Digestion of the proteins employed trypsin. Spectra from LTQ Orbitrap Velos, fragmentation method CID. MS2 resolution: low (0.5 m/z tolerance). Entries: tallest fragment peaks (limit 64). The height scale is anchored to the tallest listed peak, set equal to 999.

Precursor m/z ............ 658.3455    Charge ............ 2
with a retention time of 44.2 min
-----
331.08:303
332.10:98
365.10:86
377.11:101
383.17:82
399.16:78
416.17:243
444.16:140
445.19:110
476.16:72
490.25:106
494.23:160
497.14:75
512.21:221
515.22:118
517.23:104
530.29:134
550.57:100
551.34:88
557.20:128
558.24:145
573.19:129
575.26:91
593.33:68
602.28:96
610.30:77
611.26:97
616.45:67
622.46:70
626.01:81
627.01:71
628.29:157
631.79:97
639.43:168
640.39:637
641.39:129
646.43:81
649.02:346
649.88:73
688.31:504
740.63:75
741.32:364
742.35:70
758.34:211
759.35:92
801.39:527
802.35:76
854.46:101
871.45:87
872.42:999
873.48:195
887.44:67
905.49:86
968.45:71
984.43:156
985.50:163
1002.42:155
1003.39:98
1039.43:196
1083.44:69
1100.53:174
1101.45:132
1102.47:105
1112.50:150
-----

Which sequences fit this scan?
TNDIALDQIQGK
Probability: 99%

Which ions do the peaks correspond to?
331.08 [b3] | 332.10 [y3] | 416.17 [a4] | 444.16 [b4] | 445.19 [y4] | 497.14 [b5-H2O] | 515.22 [b5] | 573.19 [y5] | 610.30 [b6-H2O] | 611.26 [b6-NH3] | 628.29 [b6] | 649.02 [prec-H2O 2+] | 688.31 [y6] | 801.39 [y7] | 802.35 [y7 isotope] | 871.45 [b8] | 872.42 [y8] | 873.48 [y8 isotope] | 968.45 [y9-NH3] | 984.43 [b9] | 985.50 [y9] | 1083.44 [y10-NH3] | 1100.53 [y10] | 1101.45 [y10 isotope] | 1112.50 [b10]